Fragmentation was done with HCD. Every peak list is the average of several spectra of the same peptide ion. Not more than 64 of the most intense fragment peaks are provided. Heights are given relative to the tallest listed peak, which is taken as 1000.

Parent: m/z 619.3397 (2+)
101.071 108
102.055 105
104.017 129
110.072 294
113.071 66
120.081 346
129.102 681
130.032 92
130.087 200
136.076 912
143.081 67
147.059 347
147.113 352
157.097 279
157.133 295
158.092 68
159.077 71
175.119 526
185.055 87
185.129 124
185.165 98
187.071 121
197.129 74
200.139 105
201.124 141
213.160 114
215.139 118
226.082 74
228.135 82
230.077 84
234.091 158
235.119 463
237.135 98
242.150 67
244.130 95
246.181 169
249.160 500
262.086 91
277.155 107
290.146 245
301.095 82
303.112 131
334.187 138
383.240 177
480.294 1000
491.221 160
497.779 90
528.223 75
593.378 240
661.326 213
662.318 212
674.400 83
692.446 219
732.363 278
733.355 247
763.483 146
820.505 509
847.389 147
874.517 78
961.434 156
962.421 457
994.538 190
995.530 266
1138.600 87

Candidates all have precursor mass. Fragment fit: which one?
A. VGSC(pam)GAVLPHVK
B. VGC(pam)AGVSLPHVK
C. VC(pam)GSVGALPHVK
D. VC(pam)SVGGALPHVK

A - VGSC(pam)GAVLPHVK.

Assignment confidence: confident
Ion assignments: 147.11: y1+ | 246.18: y2+ | 383.24: y3+ | 480.29: y4+ | 593.38: y5+ | 692.45: y6+ | 763.48: y7+ | 820.51: y8+ | 497.78: y9++ | 1138.60: y11+ | 157.10: b2+ | 244.13: b3+ | 130.09: y1-NH3+ | 528.22: b6-H2O+ | 129.10: a2+ | 228.14: internal-GAV | 303.11: internal-C(pam)GA | 334.19: internal-PHV | 110.07: imm H